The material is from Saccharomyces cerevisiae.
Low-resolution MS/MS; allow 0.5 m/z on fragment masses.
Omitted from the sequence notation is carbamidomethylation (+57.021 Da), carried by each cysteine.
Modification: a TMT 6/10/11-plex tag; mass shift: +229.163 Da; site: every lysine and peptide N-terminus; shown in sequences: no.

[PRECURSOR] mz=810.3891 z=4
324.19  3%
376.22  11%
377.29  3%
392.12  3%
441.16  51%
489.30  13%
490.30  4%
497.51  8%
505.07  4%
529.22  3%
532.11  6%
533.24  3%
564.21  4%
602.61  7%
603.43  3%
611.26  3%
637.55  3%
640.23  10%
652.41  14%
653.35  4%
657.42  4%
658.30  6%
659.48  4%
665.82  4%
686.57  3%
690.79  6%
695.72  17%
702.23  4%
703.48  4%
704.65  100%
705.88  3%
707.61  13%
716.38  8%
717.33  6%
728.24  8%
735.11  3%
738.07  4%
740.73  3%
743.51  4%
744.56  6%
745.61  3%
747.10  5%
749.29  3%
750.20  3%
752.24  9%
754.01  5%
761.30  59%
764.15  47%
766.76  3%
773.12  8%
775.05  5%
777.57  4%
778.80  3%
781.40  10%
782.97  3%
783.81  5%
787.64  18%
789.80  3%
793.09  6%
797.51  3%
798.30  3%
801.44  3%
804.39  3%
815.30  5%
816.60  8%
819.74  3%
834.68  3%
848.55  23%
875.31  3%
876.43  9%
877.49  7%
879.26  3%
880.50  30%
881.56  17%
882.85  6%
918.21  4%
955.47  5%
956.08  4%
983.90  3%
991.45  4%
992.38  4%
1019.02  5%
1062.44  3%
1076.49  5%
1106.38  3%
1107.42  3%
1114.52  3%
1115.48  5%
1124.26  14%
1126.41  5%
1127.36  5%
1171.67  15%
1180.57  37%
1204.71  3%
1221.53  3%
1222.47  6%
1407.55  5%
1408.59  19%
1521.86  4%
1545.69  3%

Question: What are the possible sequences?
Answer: EECADYEFGTLSDCEPIIPMYLK
Confidence in the match: very high

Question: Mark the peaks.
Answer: 376.22 (y1) | 489.30 (y2) | 652.41 (y3) | 880.50 (y5) | 441.16 (y5++) | 804.39 (y11++) | 1126.41 (b7) | 716.38 (b10++) | 773.12 (b11++) | 764.15 (b11-H2O++) | 377.29 (y1 13C) | 490.30 (y2 13C) | 653.35 (y3 13C) | 881.56 (y5 13C)

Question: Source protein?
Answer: Asparagine synthetase [glutamine-hydrolyzing] 1 (ASN1, P49089), residues 85 to 107.

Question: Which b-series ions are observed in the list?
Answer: b7, b10 and b11.

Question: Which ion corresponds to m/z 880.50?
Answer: m/z: 880.50 | Ion: y5 | Description: the last 5 residues (PMYLK), charge 1+

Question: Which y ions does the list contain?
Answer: y1, y2, y3, y5 and y11.